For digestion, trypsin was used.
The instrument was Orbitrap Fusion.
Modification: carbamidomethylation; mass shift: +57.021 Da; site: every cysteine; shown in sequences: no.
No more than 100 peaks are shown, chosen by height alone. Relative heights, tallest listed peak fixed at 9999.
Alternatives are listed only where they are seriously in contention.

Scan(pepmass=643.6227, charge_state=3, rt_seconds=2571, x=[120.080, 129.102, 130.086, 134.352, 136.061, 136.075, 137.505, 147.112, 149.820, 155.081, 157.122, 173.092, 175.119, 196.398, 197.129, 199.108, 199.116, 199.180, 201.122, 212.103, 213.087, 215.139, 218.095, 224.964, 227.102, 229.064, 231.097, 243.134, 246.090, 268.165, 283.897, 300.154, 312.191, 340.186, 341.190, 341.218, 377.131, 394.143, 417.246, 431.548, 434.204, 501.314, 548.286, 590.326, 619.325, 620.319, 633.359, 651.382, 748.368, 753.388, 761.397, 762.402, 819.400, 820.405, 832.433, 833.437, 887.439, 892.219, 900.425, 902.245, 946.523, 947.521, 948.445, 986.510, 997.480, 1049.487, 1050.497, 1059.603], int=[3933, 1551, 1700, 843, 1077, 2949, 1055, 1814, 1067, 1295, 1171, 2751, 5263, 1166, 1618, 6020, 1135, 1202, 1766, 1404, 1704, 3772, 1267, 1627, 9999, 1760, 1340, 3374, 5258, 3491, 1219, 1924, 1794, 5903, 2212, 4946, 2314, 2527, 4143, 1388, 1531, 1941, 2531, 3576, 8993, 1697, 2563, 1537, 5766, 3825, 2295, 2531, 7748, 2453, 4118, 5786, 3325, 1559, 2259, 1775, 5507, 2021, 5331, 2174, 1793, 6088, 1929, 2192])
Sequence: MNMFDIQTEAEAMLER
ID confidence: 0.99
Intensity explained: 34%; Bonds covered: 10 of 15; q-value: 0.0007; Measured neutral mass: 1927.846 Da
Peak assignments:
619.325 y5
819.400 y7
1049.487 y9
748.368 y6
948.445 y8
175.119 y1
246.090 b2
417.246 y3
120.080 F immonium
548.286 y4
394.143 int MFD
820.405 y7 13C
377.131 b3
1050.497 y9 13C
229.064 b2-NH3
218.095 a2